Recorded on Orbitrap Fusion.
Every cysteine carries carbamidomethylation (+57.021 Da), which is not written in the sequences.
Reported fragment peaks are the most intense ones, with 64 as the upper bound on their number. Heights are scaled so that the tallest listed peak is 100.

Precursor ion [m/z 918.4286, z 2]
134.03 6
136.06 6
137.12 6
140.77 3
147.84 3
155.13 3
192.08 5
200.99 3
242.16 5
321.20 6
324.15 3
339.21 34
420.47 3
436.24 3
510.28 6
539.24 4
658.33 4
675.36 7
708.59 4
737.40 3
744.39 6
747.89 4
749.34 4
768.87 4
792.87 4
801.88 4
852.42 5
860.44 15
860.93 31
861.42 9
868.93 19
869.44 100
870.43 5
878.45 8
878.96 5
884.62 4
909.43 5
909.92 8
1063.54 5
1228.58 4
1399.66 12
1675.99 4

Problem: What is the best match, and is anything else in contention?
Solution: NEER(+10)K(+8)S(ph)QENLGNPSK(+8)
Confidence: 99%
Other possibilities: nothing close

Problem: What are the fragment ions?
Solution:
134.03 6 ?
136.06 6 ?
137.12 6 y1-H2O
140.77 3 ?
147.84 3 ?
155.13 3 y1
192.08 5 ?
200.99 3 ?
242.16 5 y2
321.20 6 y3-H2O
324.15 3 ?
339.21 34 y3
420.47 3 ?
436.24 3 y4-NH3
510.28 6 y5
539.24 4 b4
658.33 4 b5-NH3
675.36 7 b5
708.59 4 ?
737.40 3 y7
744.39 6 b6-H3PO4
747.89 4 y13-H3PO4^2
749.34 4 b12^2
768.87 4 ?
792.87 4 ?
801.88 4 ?
852.42 5 y14-H2O^2
860.44 15 ?
860.93 31 ?
861.42 9 y14^2
868.93 19 ?
869.44 100 prec-H3PO4^2
870.43 5 ?
878.45 8 ?
878.96 5 ?
884.62 4 ?
909.43 5 prec-H2O^2
909.92 8 prec-NH3^2
1063.54 5 y10-H3PO4
1228.58 4 ?
1399.66 12 b12-H3PO4
1675.99 4 ?

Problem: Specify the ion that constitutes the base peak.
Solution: m/z 869.44 is identified as prec-H3PO4^2, representing the whole peptide after loss of phosphoric acid.

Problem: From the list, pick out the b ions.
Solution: b4, b5 and b12.

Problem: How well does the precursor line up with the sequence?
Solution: Error in ppm: +0.3 (calculated m/z 918.4283).

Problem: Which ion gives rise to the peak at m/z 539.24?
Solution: The peak at m/z 539.24 is assigned to b4, which represents the first 4 residues (NEER), charge 1+.